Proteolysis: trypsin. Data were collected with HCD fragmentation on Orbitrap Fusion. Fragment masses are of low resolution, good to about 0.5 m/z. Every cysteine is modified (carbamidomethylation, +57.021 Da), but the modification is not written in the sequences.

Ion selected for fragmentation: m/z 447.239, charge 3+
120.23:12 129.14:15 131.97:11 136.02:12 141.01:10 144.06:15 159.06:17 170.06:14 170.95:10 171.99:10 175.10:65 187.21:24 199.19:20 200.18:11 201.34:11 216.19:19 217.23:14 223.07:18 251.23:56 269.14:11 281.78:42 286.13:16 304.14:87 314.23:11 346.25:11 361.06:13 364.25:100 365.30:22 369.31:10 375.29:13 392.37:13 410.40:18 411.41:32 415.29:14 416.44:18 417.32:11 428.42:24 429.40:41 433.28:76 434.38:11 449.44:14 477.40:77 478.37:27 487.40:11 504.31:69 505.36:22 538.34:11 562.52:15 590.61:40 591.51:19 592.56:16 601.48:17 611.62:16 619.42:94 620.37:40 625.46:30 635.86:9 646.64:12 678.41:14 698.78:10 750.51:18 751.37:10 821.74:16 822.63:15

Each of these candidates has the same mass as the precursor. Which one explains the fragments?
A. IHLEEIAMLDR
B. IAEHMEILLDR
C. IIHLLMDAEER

C, namely IIHLLMDAEER. Count the b and y ions that match: 3 for A, 2 for B and 12 for C.

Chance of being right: 99%
Ion assignments: 175.10 y_1, 304.14 y_2, 433.28 y_3, 504.31 y_4, 619.42 y_5, 750.51 y_6, 364.25 b_3, 477.40 b_4, 590.61 b_5, 415.29 y_3-H2O, 346.25 b_3-H2O, 199.19 a_2, 365.30 b_3 iso1, 434.38 y_3 iso1, 478.37 b_4 iso1, 505.36 y_4 iso1, 591.51 b_5 iso1, 620.37 y_5 iso1, 751.37 y_6 iso1